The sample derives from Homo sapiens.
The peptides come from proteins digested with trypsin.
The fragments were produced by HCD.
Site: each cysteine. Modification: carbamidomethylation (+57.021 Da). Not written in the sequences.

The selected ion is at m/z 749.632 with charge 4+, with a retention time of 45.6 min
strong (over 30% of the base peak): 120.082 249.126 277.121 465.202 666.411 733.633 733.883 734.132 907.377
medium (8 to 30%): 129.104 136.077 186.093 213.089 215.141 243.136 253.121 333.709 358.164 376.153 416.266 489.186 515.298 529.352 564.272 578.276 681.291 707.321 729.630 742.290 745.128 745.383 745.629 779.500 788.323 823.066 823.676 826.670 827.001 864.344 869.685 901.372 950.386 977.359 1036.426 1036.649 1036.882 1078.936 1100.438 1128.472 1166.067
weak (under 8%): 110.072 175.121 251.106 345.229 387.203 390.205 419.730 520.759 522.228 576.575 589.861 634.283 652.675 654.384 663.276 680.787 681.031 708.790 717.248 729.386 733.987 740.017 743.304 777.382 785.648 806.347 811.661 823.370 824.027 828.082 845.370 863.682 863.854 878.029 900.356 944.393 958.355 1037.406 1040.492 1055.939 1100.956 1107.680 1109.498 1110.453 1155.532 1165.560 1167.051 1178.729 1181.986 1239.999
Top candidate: RTEKPPESDDEEM(ox)KEAAGSLLHLAGIR
Chance of being right: 0.99
Also possible: nothing close
Molecular formula: C125H207N37O46S
Monoisotopic mass: 2994.4717 Da
Matched intensity: 35%
Bond coverage: 16 of 26
Taxon: Homo sapiens
Precursor neutral mass: 2994.499 Da
What each peak is: 175.121 = y1, 345.229 = y3, 416.266 = y4, 529.352 = y5, 666.411 = y6, 333.709 = y6++, 779.500 = y7, 1036.649 = y10, 1107.680 = y11, 1178.729 = y12, 589.861 = y12++, 654.384 = y13++, 652.675 = y18+++, 387.203 = b3, 515.298 = b4, 419.730 = b7++, 520.759 = b9++, 1155.532 = b10, 578.276 = b10++, 707.321 = b12++, 1165.560 = b21++, 777.382 = b21+++, 823.066 = b22+++, 634.283 = b11-NH3++, 733.633 = parent-CH4SO++++, 745.128 = parent-H2O++++, 745.383 = parent-NH3++++, 110.072 = immonium H, 733.883 = parent-CH4SO++++ iso1, 734.132 = parent-CH4SO++++ iso2, 745.629 = parent-NH3++++ iso1, 1166.067 = b21++ iso1